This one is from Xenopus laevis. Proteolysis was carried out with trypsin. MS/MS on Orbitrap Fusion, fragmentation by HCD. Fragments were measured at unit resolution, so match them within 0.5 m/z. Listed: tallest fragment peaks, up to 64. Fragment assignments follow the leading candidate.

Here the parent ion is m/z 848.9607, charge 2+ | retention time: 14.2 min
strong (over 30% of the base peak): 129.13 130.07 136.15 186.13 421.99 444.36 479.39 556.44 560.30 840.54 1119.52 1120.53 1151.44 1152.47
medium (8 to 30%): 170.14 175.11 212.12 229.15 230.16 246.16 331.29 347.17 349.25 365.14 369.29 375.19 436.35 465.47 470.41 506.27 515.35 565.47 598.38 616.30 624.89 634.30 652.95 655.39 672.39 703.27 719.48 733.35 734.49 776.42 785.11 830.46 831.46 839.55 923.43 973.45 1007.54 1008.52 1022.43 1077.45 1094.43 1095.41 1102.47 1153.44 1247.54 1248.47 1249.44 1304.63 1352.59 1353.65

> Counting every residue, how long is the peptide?
Residues: 16.

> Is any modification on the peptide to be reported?
No modifications to list.

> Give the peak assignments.
672.39: y6, 923.43: y8 +NH, 1022.43: y9 +V, 1119.52: y10 +P, 1247.54: y11 +K, 1304.63: y12 +G, 652.95: y12^2+, 734.49: y13^2+ +Y, 785.11: y14^2+ +T, 129.13: b2 +GA, 230.16: b3 +T, 212.12: b3-H2O, 375.19: b4-H2O, 1007.54: b10-H2O, 365.14: a4, 560.30: b6-H2O or y10^2+, 598.38: y5-NH3 or b12^2+, 655.39: y6-NH3 or b13^2+, 136.15: imm Y, 1120.53: y10 13C

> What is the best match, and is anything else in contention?
GATYGKPVNHGINQLK
Estimated probability: 99%

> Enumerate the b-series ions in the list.
b2 and b3.